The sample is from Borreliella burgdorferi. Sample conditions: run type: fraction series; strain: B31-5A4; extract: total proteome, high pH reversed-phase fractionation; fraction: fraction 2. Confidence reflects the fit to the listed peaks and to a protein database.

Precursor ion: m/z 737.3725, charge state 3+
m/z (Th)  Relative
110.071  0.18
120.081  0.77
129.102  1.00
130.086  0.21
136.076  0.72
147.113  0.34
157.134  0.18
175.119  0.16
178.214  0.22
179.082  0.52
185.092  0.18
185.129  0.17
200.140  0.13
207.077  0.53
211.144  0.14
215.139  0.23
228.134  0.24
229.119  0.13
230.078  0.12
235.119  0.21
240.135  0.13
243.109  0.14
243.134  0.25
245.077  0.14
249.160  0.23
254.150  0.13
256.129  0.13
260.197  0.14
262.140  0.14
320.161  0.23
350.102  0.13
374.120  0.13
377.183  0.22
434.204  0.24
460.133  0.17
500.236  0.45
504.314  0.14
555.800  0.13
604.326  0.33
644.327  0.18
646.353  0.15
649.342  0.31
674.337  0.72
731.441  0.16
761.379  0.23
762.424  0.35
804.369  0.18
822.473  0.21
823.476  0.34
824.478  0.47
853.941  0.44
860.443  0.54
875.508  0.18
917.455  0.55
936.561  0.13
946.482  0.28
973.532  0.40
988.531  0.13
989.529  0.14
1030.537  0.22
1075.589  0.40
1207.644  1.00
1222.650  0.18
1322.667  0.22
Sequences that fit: {"[Acetyl]-YIGGAPSSLDPHLVDETIGAR": "secure"}
Chemical formula: C97H152N26O33; Mass error: -2.6 ppm; Backbone bonds with an ion: 10 of 20; Observed mass: 2209.096 Da; Order not fixed by the main ion series: Y1-I2, G3-A5, P6-L9, E16-A20
Peak annotations:
  110.071 Imm-H
  136.076 Imm-Y
  175.119 y1
  228.134 int IGG
  256.129 int APS
  500.236 int PSSLD
  555.800 y10²⁺
  604.326 y11²⁺
  646.353 y6
  761.379 y7
  853.941 y16²⁺
  860.443 y8
  946.482 y19²⁺
  973.532 y9
  1207.644 y11
  1322.667 y12